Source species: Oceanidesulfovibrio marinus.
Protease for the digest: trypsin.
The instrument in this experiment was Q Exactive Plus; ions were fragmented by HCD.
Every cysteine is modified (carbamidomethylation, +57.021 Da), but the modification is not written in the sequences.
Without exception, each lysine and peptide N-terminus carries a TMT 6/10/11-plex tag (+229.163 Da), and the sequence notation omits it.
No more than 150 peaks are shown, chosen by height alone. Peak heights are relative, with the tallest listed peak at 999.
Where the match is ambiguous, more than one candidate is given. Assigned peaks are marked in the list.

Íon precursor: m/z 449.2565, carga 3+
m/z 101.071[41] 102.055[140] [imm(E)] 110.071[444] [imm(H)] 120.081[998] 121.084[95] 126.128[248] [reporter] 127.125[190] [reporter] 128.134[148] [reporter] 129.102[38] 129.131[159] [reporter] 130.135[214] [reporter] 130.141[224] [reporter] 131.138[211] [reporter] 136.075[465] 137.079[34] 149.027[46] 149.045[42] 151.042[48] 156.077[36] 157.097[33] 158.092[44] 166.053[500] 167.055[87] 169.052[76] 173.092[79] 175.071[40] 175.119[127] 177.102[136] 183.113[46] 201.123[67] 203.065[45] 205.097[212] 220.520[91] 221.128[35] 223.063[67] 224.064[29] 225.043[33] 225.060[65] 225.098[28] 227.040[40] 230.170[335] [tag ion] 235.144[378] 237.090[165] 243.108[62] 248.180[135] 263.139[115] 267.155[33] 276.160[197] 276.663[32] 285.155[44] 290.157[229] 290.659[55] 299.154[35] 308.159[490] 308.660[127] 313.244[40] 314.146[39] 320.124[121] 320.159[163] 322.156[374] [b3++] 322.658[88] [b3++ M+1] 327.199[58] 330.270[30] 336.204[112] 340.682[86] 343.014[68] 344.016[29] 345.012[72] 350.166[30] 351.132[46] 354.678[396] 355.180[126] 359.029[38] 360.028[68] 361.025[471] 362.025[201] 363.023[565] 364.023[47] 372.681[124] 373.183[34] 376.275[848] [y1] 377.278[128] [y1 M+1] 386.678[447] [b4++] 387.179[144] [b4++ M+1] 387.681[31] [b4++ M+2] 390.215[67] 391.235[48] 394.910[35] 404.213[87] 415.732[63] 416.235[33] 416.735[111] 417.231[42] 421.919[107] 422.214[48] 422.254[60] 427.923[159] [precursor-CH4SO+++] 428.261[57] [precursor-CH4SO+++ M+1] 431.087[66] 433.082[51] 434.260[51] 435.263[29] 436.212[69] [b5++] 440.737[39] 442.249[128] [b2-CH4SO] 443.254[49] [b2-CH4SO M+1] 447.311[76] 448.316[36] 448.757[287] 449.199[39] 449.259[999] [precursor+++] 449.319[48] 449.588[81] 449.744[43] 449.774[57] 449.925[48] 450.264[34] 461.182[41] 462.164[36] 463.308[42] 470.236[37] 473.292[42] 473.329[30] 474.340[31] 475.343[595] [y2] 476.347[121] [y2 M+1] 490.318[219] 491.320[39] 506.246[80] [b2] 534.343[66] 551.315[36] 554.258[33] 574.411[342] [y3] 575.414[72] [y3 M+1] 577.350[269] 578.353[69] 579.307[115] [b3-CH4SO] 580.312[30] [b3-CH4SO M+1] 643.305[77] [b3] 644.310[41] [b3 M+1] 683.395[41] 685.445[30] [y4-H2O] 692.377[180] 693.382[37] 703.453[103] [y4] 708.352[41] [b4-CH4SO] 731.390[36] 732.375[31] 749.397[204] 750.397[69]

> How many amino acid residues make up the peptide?
Its length is 7 residues.

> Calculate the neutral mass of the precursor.
The value is 1344.748 Da, the product of (m/z − 1.00728) and 3.

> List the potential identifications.
M[Oxidation]EHEVVK
Conf.: 0.99

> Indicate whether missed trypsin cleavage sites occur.
Count: 0.

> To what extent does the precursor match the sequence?
The error is 0.0 ppm relative to the theoretical m/z of 449.2565.